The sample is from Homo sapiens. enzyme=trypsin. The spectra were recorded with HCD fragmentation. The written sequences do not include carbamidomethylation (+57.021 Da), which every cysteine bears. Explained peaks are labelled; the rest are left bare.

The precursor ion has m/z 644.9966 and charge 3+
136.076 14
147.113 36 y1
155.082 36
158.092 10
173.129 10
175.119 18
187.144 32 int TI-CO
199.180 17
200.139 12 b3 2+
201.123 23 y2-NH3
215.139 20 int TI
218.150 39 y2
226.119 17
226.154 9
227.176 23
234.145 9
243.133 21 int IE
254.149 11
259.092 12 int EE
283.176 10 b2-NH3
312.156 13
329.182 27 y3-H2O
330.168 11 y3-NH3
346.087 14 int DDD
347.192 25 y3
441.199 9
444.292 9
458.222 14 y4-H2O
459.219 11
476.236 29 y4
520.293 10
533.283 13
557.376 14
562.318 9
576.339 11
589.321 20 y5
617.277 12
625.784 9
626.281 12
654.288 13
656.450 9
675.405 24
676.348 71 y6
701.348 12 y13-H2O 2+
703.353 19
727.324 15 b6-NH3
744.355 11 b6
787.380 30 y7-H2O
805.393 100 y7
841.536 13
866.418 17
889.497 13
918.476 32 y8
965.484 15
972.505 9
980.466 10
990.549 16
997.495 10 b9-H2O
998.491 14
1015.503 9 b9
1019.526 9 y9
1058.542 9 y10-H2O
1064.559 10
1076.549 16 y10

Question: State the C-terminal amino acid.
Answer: K = lysine.

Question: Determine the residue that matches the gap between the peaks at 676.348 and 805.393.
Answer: The step is 129.045; glutamate (E) has residue mass 129.043 and matches it.

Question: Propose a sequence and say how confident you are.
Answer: (+43.01)-KKVDDDLGTIESLEEAK (almost certain, 99%)